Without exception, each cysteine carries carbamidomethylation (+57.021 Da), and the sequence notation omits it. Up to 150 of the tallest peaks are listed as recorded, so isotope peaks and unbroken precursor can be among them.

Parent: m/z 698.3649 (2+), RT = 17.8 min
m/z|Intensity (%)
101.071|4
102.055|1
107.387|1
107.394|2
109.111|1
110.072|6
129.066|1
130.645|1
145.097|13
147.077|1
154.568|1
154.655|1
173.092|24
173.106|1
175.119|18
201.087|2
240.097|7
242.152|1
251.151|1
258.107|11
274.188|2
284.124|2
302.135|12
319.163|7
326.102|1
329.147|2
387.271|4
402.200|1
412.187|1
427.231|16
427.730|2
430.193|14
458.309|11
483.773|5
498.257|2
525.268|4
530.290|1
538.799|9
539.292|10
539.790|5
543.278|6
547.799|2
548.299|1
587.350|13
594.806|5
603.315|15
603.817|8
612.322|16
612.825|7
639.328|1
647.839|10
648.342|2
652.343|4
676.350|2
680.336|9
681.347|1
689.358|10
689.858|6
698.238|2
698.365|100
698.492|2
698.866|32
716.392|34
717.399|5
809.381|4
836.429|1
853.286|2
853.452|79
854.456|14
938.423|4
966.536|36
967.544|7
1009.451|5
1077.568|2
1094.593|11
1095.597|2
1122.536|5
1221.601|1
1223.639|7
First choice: TAEQLHEEALVR
Estimated probability: 0.99
Mods: none
Elemental formula: C59H98N18O21
Monoisotopic mass: 1394.7154 Da
Precursor mass error: -0.1 ppm
Intensity explained: 95%
Bond coverage: 11 of 11
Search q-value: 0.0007
Measured neutral mass: 1394.715 Da
Residues whose order the peaks leave open: none
Identified fragments: 101.071 is imm. Q, 102.055 is imm. E, 110.072 is imm. H, 145.097 is a2, 173.092 is b2, 175.119 is y1, 201.087 is internal AE, 240.097 is internal EQ-H2O, 242.152 is internal QL, 251.151 is internal LH, 258.107 is internal EQ, 274.188 is y2, 284.124 is b3-H2O, 302.135 is b3, 329.147 is internal AEQ, 387.271 is y3, 402.200 is a4, 412.187 is b4-H2O, 427.231 is y7 2+, 427.730 is y7 2+ M+1, 430.193 is b4, 458.309 is y4, 483.773 is y8 2+, 525.268 is b5-H2O, 538.799 is y9-H2O 2+, 539.292 is y9-NH3 2+, 539.790 is y9-NH3 2+ M+1, 543.278 is b5, 547.799 is y9 2+, 548.299 is y9 2+ M+1, 587.350 is y5, 603.315 is y10-H2O 2+, 603.817 is y10-H2O 2+ M+1, 612.322 is y10 2+, 612.825 is y10 2+ M+1, 639.328 is y11-NH3 2+, 647.839 is y11 2+, 648.342 is y11 2+ M+1, 652.343 is a6, 680.336 is b6, 689.358 is precursor-H2O 2+, 689.858 is precursor-H2O 2+ M+1, 698.365 is precursor 2+, 698.866 is precursor 2+ M+1, 716.392 is y6, 717.399 is y6 M+1, 809.381 is b7, 836.429 is y7-NH3, 853.452 is y7, 854.456 is y7 M+1, 938.423 is b8, 966.536 is y8, 967.544 is y8 M+1, 1009.451 is b9, 1077.568 is y9-NH3, 1094.593 is y9, 1095.597 is y9 M+1, 1122.536 is b10, 1221.601 is b11, 1223.639 is y10

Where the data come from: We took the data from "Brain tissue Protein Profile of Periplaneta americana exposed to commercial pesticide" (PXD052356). This one is from Periplaneta americana. Sample conditions: material: brain tissue; treatment: commercial pesticide (Laxman Rekha). The protease used was trypsin. Spectra from Q Exactive, fragmentation method HCD.